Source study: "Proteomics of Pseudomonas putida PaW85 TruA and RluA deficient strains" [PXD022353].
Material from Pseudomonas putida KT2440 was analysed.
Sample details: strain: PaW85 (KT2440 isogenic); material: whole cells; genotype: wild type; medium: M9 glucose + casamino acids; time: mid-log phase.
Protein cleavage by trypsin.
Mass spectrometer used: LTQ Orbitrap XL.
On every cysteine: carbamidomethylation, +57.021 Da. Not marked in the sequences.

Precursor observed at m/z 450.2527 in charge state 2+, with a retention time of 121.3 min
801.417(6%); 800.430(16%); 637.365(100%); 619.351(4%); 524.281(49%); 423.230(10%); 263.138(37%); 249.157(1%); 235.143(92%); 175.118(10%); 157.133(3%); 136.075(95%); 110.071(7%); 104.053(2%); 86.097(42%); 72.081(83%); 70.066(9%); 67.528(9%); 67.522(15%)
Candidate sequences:
1. VYLTFTR (confident)
Mods: none
Theoretical neutral mass: 898.4913 Da
Precursor mass error: -0.5 ppm
Neutral mass: 898.491 Da
Order taken from the database: F5-T6
Assignments: immonium V (72.081), immonium L/I (86.097), immonium Y (136.075), y1 (175.118), a2 (235.143), b2 (263.138), y3 (423.230), y4 (524.281), y5-H2O (619.351), y5 (637.365), y6 (800.430)